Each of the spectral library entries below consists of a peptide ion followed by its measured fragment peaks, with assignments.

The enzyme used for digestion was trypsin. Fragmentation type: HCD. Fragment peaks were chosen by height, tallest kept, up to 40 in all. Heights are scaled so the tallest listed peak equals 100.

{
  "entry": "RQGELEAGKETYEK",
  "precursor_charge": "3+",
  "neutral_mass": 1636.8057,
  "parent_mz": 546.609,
  "peak_list": {"102.054": [33, "imm E"],"110.070": 17,"120.080": 18,"129.101": [78, "y_1-H2O"],"130.085": [33, "y_1-NH3"],"147.111": [81, "y_1"],"178.254": 30,"186.121": [18, "internal GK"],"209.138": 22,"237.133": 24,"240.094": 26,"258.145": [21, "y_2-H2O"],"260.196": 24,"261.152": 55,"368.152": 16,"381.708": 16,"400.178": 25,"428.217": 17,"430.284": 16,"447.220": 22,"463.231": [59, "y_8^2"],"471.226": [75, "b_4"],"489.699": 23,"498.703": 39,"514.210": 18,"529.228": 24,"540.602": [58, "precursor-H2O^3"],"561.245": 31,"584.306": [72, "b_5"],"669.303": [42, "y_5"],"670.318": 20,"681.838": [24, "b_12^2"],"713.349": [100, "b_6"],"782.291": 16,"784.385": [43, "b_7"],"785.378": 24,"841.411": [26, "b_8"],"842.407": 37,"854.413": [96, "y_7"],"925.447": [45, "y_8"]}
}
Posterior probability: 99%

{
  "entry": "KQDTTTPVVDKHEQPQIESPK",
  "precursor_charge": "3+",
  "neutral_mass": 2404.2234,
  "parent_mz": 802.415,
  "peak_list": {"128.642": 15,"129.102": [52, "y_1-H2O"],"178.259": 58,"200.112": 18,"221.398": 26,"244.165": [72, "y_2"],"331.198": [30, "y_3"],"403.469": 22,"431.237": 91,"460.238": [29, "y_4"],"556.243": 28,"559.179": 25,"596.798": [29, "y_10^2"],"597.300": [35, "y_10^2 13C"],"660.853": [42, "y_11^2"],"665.256": 30,"675.334": [40, "b_6"],"704.326": 41,"726.701": 35,"741.376": 30,"784.318": 73,"785.339": 27,"788.345": 100,"797.412": 42,"798.435": [42, "y_7"],"865.960": [41, "y_15^2"],"884.584": 22,"901.454": 34,"1016.493": 46,"1017.481": 35,"1018.024": 29,"1055.536": [35, "y_9"],"1075.037": [33, "y_19^2"],"1075.542": [47, "y_19^2 13C"],"1076.065": 29,"1115.529": 42,"1130.566": [30, "y_20-NH3^2"],"1139.071": [47, "y_20^2"],"1186.609": 29,"1707.794": 30}
}
Posterior probability: 99%